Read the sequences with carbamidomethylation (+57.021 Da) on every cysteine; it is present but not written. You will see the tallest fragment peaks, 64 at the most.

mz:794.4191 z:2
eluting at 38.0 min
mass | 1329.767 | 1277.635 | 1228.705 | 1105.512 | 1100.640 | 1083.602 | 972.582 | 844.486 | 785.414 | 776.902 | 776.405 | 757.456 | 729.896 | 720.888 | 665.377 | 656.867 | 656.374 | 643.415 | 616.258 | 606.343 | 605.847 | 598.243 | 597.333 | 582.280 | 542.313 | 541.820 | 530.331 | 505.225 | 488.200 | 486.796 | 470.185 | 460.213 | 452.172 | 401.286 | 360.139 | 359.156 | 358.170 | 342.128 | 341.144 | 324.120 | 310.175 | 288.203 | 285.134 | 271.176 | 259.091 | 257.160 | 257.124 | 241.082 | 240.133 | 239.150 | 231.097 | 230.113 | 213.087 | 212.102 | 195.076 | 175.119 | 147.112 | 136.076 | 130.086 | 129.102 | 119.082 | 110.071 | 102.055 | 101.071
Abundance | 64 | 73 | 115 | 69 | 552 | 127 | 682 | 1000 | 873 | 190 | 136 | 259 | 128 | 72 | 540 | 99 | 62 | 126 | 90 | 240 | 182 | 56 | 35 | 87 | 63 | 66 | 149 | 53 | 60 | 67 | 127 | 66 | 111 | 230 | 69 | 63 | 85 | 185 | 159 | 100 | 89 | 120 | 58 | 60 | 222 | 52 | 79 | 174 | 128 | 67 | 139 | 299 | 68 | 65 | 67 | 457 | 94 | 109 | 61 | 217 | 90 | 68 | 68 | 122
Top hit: EETQQKSNLELLR
How sure: very strong
Modified residues: none
Elemental formula: C66H114N20O25
Precursor mass error: -1.7 ppm
Bonds covered: 12 of 12
Observed mass: 1586.824 Da
Residues the ladder does not order: none
Fragment assignments: immonium Q = 101.071, a1 = 102.055, y1 = 175.119, int. TQ-H2O = 212.102, int. TQ = 230.113, a2 = 231.097, b2-H2O = 241.082, int. QQ = 257.124, int. QK = 257.160, b2 = 259.091, y2-NH3 = 271.176, y2 = 288.203, int. ETQ-H2O = 341.144, b3-H2O = 342.128, int. TQQ = 358.170, int. ETQ = 359.156, b3 = 360.139, y3 = 401.286, b4-H2O = 470.185, y8++ = 486.796, b4 = 488.200, y4 = 530.331, y9-H2O++ = 541.820, y9-NH3++ = 542.313, b5-H2O = 598.243, y10-H2O++ = 605.847, y10-NH3++ = 606.343, b5 = 616.258, y5 = 643.415, y11-H2O++ = 656.374, y11-NH3++ = 656.867, y11++ = 665.377, y12-H2O++ = 720.888, y12++ = 729.896, y6 = 757.456, precursor-H2O++ = 785.414, y7 = 844.486, y8 = 972.582, y9-NH3 = 1083.602, y9 = 1100.640, y10 = 1228.705, y11 = 1329.767

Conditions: The sample was taken from Homo sapiens. The digestion used trypsin. Run on Q Exactive Plus, fragmented with HCD.